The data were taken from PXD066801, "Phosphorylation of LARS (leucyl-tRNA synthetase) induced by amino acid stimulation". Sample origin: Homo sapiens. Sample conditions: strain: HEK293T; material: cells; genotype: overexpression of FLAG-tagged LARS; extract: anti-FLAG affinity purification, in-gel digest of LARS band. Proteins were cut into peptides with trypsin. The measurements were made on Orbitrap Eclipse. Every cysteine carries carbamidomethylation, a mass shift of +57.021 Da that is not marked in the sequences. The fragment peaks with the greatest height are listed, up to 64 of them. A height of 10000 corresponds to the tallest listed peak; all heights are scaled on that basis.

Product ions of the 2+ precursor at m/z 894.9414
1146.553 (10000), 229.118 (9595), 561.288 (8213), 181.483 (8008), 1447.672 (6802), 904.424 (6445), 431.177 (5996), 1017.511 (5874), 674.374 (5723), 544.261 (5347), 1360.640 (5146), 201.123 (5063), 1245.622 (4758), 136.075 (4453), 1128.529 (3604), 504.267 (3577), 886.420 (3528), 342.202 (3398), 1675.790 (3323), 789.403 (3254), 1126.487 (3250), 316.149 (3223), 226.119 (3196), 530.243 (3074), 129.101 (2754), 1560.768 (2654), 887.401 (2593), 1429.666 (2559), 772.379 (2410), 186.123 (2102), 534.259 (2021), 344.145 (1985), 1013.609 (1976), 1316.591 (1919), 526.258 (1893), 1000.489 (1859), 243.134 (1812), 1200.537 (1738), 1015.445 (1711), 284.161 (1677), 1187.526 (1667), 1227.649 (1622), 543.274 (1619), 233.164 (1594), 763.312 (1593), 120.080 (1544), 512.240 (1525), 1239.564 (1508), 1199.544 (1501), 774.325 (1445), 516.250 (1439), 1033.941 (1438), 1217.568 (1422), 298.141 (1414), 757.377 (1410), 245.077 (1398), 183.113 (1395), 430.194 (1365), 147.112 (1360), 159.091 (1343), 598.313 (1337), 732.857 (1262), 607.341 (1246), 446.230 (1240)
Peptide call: IDLSDVELDDLGKDEL 99%
Formula: C76H125N17O32 | Error: +0.3 ppm | Backbone bonds with an ion: 12 of 15 | Taxon: Homo sapiens
Peaks accounted for: internal GK 186.123, a2 201.123, b2 229.118, y2-H2O 243.134, internal DE 245.077, internal DLS-H2O 298.141, internal DLS 316.149, b3 342.202, internal DVE 344.145, internal GKDE 430.194, internal DLSD 431.177, y4 504.267, b5-H2O 526.258, y5-H2O 543.274, b5 544.261, y5 561.288, y6 674.374, b7 772.379, y7 789.403, parent-NH3²⁺ 886.420, y8-NH3 887.401, y8 904.424, b9 1000.489, y9 1017.511, y10-H2O 1128.529, y10 1146.553, y11 1245.622, y12 1360.640, y13-H2O 1429.666, y13 1447.672, y14 1560.768, y15 1675.790